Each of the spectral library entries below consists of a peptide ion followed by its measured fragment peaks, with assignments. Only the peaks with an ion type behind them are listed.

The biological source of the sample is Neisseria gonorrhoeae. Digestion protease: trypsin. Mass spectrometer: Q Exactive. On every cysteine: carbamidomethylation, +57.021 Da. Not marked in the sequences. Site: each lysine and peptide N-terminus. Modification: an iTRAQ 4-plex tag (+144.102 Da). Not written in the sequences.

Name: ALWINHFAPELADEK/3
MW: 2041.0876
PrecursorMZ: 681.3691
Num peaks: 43
110.072 53 imm H
120.081 16 imm F
145.109 8 intact tag
159.092 3 imm W
188.151 5 a1
199.108 8 internal-PE-CO
216.146 10 b1
224.115 3 internal-NH-CO
227.102 16 internal-PE
252.109 4 internal-NH
257.140 3 internal-HF-CO
285.134 3 internal-HF
291.214 26 y1
298.140 3 internal-APE
300.173 2 internal-LW
301.235 3 a2
329.230 24 b2
340.187 6 internal-PEL
402.247 19 y2-H2O
411.226 3 internal-APEL
420.257 52 y2
431.245 2 b6-H2O++
487.315 22 a3
515.310 44 b3
526.247 3 internal-PELAD
535.284 22 y3
600.398 6 a4
606.320 24 y4
628.393 35 b4
714.443 8 a5
719.404 28 y5
742.436 100 b5
830.432 4 y6-H2O
848.447 11 y6
851.504 51 a6
862.468 17 b6-NH3
879.496 79 b6
927.487 3 y7-H2O
945.500 78 y7
1009.536 5 b7-NH3
1016.538 26 y8
1080.571 4 b8-NH3
1163.600 8 y9
Certainty: high, 99%